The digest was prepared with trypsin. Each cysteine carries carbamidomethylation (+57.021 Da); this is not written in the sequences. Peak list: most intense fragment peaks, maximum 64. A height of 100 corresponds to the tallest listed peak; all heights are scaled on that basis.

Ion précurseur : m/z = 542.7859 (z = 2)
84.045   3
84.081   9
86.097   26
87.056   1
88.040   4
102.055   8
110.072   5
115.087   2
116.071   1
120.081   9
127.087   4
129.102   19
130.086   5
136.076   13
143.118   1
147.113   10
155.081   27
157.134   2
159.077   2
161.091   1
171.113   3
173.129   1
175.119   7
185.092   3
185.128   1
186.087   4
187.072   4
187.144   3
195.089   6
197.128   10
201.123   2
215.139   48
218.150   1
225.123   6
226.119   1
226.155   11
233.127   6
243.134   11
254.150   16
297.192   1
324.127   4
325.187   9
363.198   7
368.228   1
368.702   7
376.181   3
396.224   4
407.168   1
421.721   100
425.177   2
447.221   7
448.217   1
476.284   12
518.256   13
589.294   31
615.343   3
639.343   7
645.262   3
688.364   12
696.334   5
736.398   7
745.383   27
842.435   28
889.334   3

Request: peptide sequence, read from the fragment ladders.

For precursor m/z 542.7859 and charge 2+: neutral mass 1083.557 Da.

y ladder (C-terminus first), start = water + proton (19.018):
y1 147.113: +128.095 = K
y3 376.181: +229.068 = a gap (could be D + N, in either order)
y4 447.221: +71.040 = A
y5 518.256: +71.035 = A
y6 589.294: +71.038 = A
y7 688.364: +99.070 = V
y8 745.383: +57.019 = G
y9 842.435: +97.052 = P
Interval from the last y ion to the full peptide (MH+): 242.13 = a gap (could be E + L/I, or K + N, in either order)

These singly charged ions give only part of the sequence: [gap 242.13]PGVAAA[gap 229.068]K.

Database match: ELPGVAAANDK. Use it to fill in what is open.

242.13: EL, 242.127 by calculation
229.068: ND, 229.070 by calculation
The peptide's calculated mass is 1083.556 Da.

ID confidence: 99%
Interpreted peaks: 84.05 immonium E-H2O; 84.08 immonium K-NH3; 86.10 immonium L/I; 87.06 immonium N; 88.04 immonium D; 102.06 a1; 127.09 int PG-CO; 129.10 y1-H2O; 130.09 y1-NH3; 143.12 int VA-CO; 147.11 y1; 155.08 int PG; 171.11 int VA; 186.09 int AN; 215.14 a2; 225.12 b2-H2O; 243.13 b2; 254.15 int PGV; 325.19 int PGVA; 376.18 y3; 396.22 int PGVAA; 421.72 y9++; 447.22 y4; 518.26 y5; 589.29 y6; 688.36 y7; 745.38 y8; 842.44 y9